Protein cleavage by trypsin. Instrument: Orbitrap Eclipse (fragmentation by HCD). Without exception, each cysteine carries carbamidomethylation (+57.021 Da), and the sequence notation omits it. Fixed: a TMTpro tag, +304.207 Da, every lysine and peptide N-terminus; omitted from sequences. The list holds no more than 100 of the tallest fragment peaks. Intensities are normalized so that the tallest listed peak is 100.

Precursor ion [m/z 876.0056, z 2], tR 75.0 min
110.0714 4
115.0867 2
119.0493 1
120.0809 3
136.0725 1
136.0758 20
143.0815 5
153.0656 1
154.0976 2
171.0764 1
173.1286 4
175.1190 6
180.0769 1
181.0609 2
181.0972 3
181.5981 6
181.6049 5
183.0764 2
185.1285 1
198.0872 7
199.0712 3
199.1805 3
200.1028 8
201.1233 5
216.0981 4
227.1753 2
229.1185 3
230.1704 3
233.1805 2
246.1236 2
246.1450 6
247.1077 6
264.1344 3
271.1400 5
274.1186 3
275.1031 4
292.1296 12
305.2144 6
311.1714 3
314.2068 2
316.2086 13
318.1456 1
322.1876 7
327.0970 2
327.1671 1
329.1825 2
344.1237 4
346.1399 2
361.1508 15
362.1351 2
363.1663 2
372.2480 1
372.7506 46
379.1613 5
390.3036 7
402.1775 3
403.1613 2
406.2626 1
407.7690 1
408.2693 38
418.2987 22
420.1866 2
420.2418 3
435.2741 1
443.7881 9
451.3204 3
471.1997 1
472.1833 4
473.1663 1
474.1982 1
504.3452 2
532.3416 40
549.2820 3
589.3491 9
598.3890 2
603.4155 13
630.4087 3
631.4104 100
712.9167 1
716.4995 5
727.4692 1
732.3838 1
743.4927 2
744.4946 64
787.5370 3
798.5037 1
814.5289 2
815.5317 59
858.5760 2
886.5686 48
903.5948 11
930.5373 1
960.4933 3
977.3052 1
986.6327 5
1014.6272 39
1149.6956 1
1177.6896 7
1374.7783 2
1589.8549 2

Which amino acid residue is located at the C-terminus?
Asparagine, written N.

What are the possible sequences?
INVLAAQYQSLLN
Match confidence: 0.99

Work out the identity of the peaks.
115.09  int AA-28
136.08  Imm-Y
143.08  int AA
173.13  int SL-28
185.13  int LA
198.09  int QS-18
199.18  int LL-28
200.10  int AQ
201.12  int SL
216.10  int QS
227.18  int LL
229.12  y2-17
246.15  y2
264.13  int QY-28
271.14  int AAQ
292.13  int QY
305.21  tag ion
311.17  int QSL-18
314.21  int SLL
329.18  int QSL
361.15  int YQS-18
363.17  int AQY
379.16  int YQS
390.30  a1
418.30  b1
420.19  int QYQ
504.35  a2
532.34  b2
603.42  a3
631.41  b3
716.50  a4
727.47  b4-17
744.49  b4
787.54  a5
798.50  b5-17
815.53  b5
858.58  a6
886.57  b6
986.63  a7
1014.63  b7
1149.70  a8
1177.69  b8
1374.78  b10-18